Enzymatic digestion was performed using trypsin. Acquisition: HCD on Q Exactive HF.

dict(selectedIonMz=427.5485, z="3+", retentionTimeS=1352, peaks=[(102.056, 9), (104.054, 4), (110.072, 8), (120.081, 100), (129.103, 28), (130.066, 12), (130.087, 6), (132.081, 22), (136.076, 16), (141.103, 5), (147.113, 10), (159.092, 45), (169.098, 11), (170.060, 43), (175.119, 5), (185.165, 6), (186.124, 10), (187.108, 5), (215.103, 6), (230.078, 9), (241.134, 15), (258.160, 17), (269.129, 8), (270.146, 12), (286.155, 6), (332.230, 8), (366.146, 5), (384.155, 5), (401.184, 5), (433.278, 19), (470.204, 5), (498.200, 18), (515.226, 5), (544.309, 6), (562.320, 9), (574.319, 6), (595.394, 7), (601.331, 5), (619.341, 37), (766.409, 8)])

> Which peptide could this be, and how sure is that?
WVDNFGETK[+57.0215]K
Reliability: strong, 90%

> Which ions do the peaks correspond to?
120.08 is immonium F, 159.09 is immonium W, 619.34 is y(5), 129.10 is y(1)-18, 433.28 is y(3), 498.20 is b(4)-17, 258.16 is a(2), 147.11 is y(1), 230.08 is int DN, 102.06 is immonium E, 562.32 is y(4), 332.23 is y(2), 766.41 is y(6), 130.09 is y(1)-17, 215.10 is int VD, 544.31 is y(4)-18, 286.16 is b(2), 515.23 is b(4), 187.11 is int VD-28, 401.18 is b(3), 601.33 is y(5)-18

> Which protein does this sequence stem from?
Failed axon connections homolog (LOC116292858, A0A6P8HM51, Actinia tenebrosa), residues 173 to 182.